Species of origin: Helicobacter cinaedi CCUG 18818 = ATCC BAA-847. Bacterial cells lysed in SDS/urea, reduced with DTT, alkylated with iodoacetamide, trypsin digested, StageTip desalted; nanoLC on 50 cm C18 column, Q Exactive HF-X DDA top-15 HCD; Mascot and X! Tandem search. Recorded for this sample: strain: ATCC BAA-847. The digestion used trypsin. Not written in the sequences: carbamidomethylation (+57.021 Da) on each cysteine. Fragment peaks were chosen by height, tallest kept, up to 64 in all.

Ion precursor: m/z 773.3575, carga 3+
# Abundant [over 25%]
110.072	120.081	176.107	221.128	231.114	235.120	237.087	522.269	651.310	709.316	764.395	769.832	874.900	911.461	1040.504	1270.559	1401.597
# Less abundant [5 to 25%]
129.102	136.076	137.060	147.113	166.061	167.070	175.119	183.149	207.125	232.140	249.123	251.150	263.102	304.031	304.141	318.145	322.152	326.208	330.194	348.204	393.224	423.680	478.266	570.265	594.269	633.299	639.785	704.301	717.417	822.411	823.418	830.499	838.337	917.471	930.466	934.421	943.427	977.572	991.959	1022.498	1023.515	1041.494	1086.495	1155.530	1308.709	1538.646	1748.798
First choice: FTSPHPLHMDDEFLEEFAR, firm
Precursor error: +1.4 ppm; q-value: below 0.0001; Protein's organism: Helicobacter cinaedi; Order not fixed by the main ion series: F1-T2, P6-L7, F17-A18
Annotated peaks: imm. F (120.081), y5 (651.310), y6 (764.395), imm. H (110.072), PH internal (235.120), y7 (911.461), b2-H2O (231.114), y14²⁺ (874.900), y12²⁺ (769.832), a2 (221.128), y4 (522.269), y10 (1270.559), y11 (1401.597), y8 (1040.504), y9 (1155.530), y3 (393.224), b12²⁺ (704.301), y1 (175.119), y14 (1748.798), b3-H2O (318.145), HPL internal (348.204), y15²⁺ (943.427), b2 (249.123), b11²⁺ (639.785), SPH-H2O internal (304.141), y12 (1538.646), y15-H2O²⁺ (934.421), PH-CO internal (207.125), SPH internal (322.152), b5 (570.265), PLHMD internal (594.269), b8 (917.471), y16²⁺ (991.959), y5-H2O (633.299), LH internal (251.150), y8-H2O (1022.498)